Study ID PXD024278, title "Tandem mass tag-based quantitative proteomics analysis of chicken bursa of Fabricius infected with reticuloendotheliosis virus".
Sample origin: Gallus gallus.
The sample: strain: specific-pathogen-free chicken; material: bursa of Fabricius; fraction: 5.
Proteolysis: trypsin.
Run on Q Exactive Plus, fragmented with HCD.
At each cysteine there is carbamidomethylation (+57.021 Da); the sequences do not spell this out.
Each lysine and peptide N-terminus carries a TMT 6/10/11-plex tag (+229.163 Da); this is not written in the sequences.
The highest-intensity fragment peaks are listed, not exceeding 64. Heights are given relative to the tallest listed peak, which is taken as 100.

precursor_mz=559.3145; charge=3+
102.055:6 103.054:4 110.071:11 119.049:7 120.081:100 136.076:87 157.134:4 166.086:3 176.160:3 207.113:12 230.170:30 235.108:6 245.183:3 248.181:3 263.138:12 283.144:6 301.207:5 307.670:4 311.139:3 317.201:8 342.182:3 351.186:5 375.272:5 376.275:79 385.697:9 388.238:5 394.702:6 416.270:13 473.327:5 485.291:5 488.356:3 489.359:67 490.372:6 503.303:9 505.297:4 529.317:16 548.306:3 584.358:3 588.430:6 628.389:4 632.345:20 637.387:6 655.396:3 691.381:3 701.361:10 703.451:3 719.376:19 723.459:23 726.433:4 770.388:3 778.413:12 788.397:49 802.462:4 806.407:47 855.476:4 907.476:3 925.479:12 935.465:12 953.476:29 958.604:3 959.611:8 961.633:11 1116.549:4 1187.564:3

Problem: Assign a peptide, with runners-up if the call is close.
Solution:
1. SVSESSFYAIK (confidence 99%)

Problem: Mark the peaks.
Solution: 120.081: imm F; 136.076: imm Y; 376.275: y1; 489.359: y2; 788.397: b6-H2O; 806.407: b6; 230.170: whole tag; 953.476: b7; 723.459: y4; 632.345: b4; 719.376: b5; 416.270: b2; 925.479: a7; 778.413: a6; 935.465: b7-H2O; 207.113: int. SF-CO; 701.361: b5-H2O; 503.303: b3; 317.201: b1; 235.108: int. SF; 283.144: int. FY-CO; 102.055: imm E; 485.291: b3-H2O; 1116.549: b8; 691.381: a5; 245.183: y2 2+; 311.139: int. FY

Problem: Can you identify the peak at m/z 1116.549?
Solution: Assignment for m/z 1116.549: b8, i.e. the first 8 residues (SVSESSFY), charge 1+.

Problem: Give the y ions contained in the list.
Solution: y1, y2 and y4.